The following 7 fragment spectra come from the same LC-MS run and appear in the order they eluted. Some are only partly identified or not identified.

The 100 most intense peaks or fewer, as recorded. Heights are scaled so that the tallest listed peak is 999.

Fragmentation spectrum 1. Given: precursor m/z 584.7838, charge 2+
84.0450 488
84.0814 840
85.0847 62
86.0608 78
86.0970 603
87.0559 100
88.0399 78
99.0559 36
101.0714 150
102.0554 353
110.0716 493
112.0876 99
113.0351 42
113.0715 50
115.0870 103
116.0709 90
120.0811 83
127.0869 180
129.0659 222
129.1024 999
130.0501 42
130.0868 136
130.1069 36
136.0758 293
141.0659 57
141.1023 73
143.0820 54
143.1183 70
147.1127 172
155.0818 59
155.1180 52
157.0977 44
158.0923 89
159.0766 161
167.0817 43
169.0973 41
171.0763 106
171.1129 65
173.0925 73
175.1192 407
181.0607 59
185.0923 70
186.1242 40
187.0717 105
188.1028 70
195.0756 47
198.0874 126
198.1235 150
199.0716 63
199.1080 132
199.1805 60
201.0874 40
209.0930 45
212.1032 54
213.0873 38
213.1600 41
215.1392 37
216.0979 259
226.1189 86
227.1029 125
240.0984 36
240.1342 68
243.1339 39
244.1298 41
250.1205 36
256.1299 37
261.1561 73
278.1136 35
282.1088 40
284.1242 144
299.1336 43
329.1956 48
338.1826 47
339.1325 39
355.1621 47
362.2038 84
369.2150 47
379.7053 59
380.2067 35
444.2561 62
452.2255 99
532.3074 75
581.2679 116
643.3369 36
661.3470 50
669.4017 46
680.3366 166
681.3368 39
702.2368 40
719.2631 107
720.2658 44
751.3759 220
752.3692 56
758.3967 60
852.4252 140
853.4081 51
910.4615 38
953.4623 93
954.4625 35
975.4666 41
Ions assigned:
y1 175.1192
y2 338.1826
y3 452.2255
y4 581.2679
y5 680.3366
y6 751.3759
y7 852.4252
y8 953.4623
b2 216.0979
y1-NH3 158.0923
b2-H2O 198.0874
b2-NH3 199.0716
b3-H2O 299.1336
a2 188.1028
E-H2O immonium 84.0450
N immonium 87.0559
E immonium 102.0554
R-NH3 immonium 112.0876
Y immonium 136.0758
y5 iso1 681.3368
y8 iso1 954.4625
Leading candidate: TNTTAVENYR
Assignment confidence: secure
Modified residues: none

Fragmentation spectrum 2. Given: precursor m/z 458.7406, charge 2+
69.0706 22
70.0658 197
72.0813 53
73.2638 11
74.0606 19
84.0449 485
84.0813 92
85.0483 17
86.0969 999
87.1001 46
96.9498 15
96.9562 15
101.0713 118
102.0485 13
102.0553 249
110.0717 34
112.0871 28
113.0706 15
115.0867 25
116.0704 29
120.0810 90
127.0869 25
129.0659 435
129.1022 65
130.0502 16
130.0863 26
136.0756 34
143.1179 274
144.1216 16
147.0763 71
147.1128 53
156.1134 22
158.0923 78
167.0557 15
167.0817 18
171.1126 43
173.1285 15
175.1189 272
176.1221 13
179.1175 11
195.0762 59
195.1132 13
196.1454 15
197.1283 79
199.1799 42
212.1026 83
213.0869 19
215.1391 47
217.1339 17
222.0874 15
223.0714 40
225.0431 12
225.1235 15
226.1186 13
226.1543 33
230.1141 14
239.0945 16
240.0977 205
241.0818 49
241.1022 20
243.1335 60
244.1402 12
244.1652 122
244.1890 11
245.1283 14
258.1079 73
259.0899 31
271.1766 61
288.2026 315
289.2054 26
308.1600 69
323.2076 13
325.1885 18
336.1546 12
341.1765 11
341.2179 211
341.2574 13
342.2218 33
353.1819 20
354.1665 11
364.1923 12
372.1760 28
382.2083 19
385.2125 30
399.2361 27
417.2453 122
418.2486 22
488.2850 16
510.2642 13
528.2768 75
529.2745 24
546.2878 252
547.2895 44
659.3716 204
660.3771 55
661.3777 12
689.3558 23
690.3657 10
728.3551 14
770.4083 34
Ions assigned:
y1 175.1189
y2 288.2026
y3 417.2453
y4 546.2878
y5 659.3716
b2 258.1079
y1-NH3 158.0923
y2-NH3 271.1766
y3-H2O 399.2361
y4-H2O 528.2768
y6-NH3 770.4083
y6-H2O++ 385.2125
b2-H2O 240.0977
b2-NH3 241.0818
b3-H2O 353.1819
b3-NH3 354.1665
a1 102.0553
a2 230.1141
internal-IE-CO 215.1391
internal-IE-H2O 225.1235
internal-IE 243.1335
internal-EE 259.0899
internal-IEE 372.1760
E-H2O immonium 84.0449
L/I immonium 86.0969
Q immonium 101.0713
R-NH3 immonium 112.0871
E-H2O immonium iso1 85.0483
L/I immonium iso1 87.1001
y1 iso1 176.1221
b2-H2O iso1 241.1022
y2 iso1 289.2054
y3 iso1 418.2486
y4 iso1 547.2895
y5 iso1 660.3771
y5 iso2 661.3777
Leading candidate: EQIEELR
Assignment confidence: probable
Modified residues: none

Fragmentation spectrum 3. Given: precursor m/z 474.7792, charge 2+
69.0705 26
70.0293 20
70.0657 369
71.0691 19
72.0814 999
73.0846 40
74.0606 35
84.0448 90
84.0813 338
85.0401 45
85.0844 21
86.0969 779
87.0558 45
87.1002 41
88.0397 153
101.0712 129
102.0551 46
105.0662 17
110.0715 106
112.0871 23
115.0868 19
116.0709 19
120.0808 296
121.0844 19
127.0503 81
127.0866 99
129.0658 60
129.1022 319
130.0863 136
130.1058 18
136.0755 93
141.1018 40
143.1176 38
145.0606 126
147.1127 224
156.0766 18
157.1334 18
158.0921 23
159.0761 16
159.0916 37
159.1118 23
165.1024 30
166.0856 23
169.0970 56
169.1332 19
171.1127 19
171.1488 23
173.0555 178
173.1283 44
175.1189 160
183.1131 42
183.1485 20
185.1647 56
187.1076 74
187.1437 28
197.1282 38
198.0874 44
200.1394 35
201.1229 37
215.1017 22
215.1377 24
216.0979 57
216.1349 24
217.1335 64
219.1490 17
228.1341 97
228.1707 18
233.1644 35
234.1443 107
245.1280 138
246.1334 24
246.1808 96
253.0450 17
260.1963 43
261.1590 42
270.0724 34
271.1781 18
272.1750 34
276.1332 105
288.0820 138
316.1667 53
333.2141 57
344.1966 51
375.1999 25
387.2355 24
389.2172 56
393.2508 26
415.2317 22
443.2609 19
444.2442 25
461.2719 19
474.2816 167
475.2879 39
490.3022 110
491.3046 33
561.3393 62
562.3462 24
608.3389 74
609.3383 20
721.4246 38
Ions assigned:
y1 147.1127
y2 234.1443
y3 333.2141
y4 461.2719
y5 608.3389
y6 721.4246
b2 129.0658
b3 228.1341
y1-H2O 129.1022
y1-NH3 130.0863
y2-H2O 216.1349
y4-H2O 443.2609
y4-NH3 444.2442
a2 101.0712
a3 200.1394
internal-FQV 375.1999
internal-IFQ 389.2172
V immonium 72.0814
Q-NH3 immonium 84.0448
K-NH3 immonium 84.0813
L/I immonium 86.0969
F immonium 120.0808
V immonium iso1 73.0846
K-NH3 immonium iso1 85.0844
L/I immonium iso1 87.1002
F immonium iso1 121.0844
y1-H2O iso1 130.1058
y5 iso1 609.3383
Leading candidate: AGVIFQVSK
Assignment confidence: probable
Modified residues: none
Probable second peptide in the scan: DGDVAPFVK, 2+, precursor 474.25. Ions: b2 173.0555, y2 246.1808, b3 288.0820, y3 393.2508, y4 490.3022, y5 561.3393

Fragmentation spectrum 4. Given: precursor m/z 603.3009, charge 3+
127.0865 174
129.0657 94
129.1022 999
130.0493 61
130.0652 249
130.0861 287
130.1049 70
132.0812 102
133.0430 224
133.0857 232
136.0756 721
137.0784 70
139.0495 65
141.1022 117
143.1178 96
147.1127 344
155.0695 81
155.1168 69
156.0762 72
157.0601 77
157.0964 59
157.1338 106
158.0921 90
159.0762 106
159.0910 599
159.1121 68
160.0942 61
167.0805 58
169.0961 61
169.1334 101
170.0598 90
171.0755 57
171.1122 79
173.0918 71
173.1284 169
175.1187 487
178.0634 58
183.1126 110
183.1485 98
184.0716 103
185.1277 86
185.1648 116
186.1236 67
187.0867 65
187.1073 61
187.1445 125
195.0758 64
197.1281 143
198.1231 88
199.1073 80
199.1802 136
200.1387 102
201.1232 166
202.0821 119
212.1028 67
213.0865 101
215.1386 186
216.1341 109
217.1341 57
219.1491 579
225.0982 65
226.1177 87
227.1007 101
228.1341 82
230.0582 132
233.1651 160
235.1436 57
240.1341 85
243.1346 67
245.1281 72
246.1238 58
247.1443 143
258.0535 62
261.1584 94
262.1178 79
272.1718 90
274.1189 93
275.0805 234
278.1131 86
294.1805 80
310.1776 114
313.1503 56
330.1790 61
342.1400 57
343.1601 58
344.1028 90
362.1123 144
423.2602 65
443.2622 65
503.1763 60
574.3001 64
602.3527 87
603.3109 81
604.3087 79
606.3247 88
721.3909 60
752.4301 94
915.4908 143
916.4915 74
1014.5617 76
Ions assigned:
y1 147.1127
y2 310.1776
y3 423.2602
y6 752.4301
y7 915.4908
y8 1014.5617
b2 247.1443
y1-H2O 129.1022
y1-NH3 130.0861
a2 219.1491
internal-NSK 330.1790
internal-C[+57.0215]NS-H2O 344.1028
internal-C[+57.0215]NS 362.1123
internal-NSKL 443.2622
C(cam) immonium 133.0430
Y immonium 136.0756
W immonium 159.0910
Y immonium iso1 137.0784
W immonium iso1 160.0942
y7 iso1 916.4915
Leading candidate: FVC[+57.0215]NSWVYNSKLYK
Assignment confidence: probable
Modified residues: carbamidomethylation on C3

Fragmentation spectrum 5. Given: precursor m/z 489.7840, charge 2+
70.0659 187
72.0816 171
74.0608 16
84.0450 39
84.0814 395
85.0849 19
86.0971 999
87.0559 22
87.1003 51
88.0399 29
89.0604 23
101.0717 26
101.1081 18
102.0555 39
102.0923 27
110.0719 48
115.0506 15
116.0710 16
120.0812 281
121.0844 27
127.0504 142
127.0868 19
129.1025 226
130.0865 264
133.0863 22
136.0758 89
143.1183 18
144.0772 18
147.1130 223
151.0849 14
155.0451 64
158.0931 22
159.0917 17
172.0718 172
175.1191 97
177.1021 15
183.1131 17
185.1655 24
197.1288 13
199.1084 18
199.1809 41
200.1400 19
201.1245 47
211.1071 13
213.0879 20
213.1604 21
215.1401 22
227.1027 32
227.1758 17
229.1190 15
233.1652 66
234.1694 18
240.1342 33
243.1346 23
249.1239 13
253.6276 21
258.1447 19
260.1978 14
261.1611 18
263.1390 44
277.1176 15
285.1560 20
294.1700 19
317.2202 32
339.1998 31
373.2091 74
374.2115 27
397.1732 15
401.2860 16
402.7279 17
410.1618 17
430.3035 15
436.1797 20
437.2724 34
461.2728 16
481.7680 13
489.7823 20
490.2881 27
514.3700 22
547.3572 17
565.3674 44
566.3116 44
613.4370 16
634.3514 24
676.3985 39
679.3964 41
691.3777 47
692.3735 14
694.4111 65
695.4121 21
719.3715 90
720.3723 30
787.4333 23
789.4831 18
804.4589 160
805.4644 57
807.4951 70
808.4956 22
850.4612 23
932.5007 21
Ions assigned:
y1 147.1130
y2 260.1978
y3 317.2202
y8 850.4612
b2 258.1447
b7 719.3715
y1-H2O 129.1025
y1-NH3 130.0865
b2-H2O 240.1342
a1 101.1081
a7 691.3777
prec++ 489.7823
V immonium 72.0816
T immonium 74.0608
E-H2O immonium 84.0450
K-NH3 immonium 84.0814
L/I immonium 86.0971
E immonium 102.0555
F immonium 120.0812
K-NH3 immonium iso1 85.0849
L/I immonium iso1 87.1003
F immonium iso1 121.0844
b7 iso1 720.3723
Leading candidate: KETGFVGLK
Assignment confidence: uncertain

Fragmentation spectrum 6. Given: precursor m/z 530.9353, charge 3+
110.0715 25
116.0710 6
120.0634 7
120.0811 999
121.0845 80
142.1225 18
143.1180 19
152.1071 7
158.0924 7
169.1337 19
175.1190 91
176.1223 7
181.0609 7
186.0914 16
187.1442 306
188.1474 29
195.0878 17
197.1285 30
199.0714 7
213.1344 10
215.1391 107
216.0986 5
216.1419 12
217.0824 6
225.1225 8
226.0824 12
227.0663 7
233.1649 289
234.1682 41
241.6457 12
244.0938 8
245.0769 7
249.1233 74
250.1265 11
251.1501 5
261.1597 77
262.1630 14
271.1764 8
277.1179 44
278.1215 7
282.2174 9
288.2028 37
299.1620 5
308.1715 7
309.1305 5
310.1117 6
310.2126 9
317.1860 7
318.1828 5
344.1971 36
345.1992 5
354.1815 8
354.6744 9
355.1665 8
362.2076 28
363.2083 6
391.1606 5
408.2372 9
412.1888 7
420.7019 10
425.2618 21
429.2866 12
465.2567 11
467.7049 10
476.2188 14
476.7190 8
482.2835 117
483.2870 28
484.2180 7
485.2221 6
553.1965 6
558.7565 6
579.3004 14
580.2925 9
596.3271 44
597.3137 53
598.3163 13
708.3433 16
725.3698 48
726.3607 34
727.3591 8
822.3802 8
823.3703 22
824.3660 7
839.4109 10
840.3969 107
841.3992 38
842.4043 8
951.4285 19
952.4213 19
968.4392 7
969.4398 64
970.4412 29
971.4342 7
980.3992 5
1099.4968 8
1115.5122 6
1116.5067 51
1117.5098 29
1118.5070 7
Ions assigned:
y1 175.1190
y3 425.2618
y3++ 213.1344
y5 725.3698
y6 840.3969
y6++ 420.7019
y7 969.4398
y8 1116.5067
y1-NH3 158.0924
y3-NH3 408.2372
y5-NH3 708.3433
y5-NH3++ 354.6744
y6-H2O 822.3802
y6-NH3 823.3703
y6-NH3++ 412.1888
y7-H2O 951.4285
y7-H2O++ 476.2188
internal-ED-CO 217.0824
internal-ED-H2O 227.0663
internal-ED 245.0769
internal-HL 251.1501
H immonium 110.0715
F immonium 120.0811
F immonium iso1 121.0845
y1 iso1 176.1223
y7-H2O++ iso1 476.7190
y6 iso1 841.3992
y6 iso2 842.4043
y7 iso1 970.4412
y8 iso1 1117.5098
y8 iso2 1118.5070
Leading candidate: FKKAM[+15.9949]EDYHLHR
Assignment confidence: uncertain

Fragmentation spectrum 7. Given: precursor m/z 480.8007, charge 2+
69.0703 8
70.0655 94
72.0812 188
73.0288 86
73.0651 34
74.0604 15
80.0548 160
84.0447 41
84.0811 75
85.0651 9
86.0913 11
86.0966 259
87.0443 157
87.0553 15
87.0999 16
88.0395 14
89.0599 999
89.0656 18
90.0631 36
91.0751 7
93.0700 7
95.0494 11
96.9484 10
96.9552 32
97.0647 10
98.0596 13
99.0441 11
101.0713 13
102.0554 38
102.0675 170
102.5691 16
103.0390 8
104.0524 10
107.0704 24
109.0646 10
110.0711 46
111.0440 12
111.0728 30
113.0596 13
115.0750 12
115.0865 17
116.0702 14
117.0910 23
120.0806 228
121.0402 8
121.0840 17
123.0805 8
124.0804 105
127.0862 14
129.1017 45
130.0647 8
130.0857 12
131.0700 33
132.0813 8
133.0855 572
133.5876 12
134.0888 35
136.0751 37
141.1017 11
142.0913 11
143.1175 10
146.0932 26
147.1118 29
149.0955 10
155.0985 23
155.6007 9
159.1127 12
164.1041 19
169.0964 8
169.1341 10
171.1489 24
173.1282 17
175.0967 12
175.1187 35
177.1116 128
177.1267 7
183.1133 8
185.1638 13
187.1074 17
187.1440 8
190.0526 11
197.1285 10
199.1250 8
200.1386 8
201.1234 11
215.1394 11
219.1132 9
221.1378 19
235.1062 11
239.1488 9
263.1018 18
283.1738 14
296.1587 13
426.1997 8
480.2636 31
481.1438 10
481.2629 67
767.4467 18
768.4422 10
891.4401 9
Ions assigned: none made
Leading candidate: no reliable match

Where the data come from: Protein cleavage by trypsin. Dissociation method: HCD.